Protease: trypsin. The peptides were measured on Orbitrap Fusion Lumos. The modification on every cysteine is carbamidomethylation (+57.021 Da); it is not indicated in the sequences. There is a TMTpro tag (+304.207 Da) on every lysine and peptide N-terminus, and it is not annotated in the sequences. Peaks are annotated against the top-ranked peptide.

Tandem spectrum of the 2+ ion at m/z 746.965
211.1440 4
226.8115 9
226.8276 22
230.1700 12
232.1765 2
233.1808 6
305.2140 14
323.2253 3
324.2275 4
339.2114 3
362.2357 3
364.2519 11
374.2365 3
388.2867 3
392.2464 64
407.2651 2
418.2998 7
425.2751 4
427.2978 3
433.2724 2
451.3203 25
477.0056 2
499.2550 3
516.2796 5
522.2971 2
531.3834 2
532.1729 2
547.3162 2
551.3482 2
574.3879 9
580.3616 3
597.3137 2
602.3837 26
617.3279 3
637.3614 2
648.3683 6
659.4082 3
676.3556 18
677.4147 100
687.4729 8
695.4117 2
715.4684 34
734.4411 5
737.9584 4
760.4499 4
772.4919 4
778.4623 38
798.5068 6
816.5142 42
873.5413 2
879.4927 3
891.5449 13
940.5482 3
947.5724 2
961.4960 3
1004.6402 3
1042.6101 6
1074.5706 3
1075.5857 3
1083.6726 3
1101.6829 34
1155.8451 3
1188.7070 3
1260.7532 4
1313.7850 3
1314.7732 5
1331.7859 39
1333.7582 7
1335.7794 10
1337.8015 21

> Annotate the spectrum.
y(3) = 677.4147, b(1) = 392.2464, b(5) = 816.5142, y(4) = 778.4623, y(7) = 1101.6829, b(4) = 715.4684, b(3) = 602.3837, y(1) = 451.3203, whole tag = 305.2140, y(5) = 891.5449, a(1) = 364.2519, a(3) = 574.3879, a(4) = 687.4729, b(5)-18 = 798.5068, b(7) = 1042.6101, y(4)-18 = 760.4499, precursor-18(2+) = 737.9584, int(PLL) = 324.2275, int(PL) = 211.1440, int(PLLT) = 425.2751, y(2) = 580.3616, y(3)-18 = 659.4082, y(6) = 1004.6402, y(7)-18 = 1083.6726, y(5)-18 = 873.5413, y(7)(2+) = 551.3482

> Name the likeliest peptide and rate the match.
{"SPLLTPEK": "99%"}

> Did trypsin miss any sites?
It has none.

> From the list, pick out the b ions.
b1, b3, b4, b5 and b7.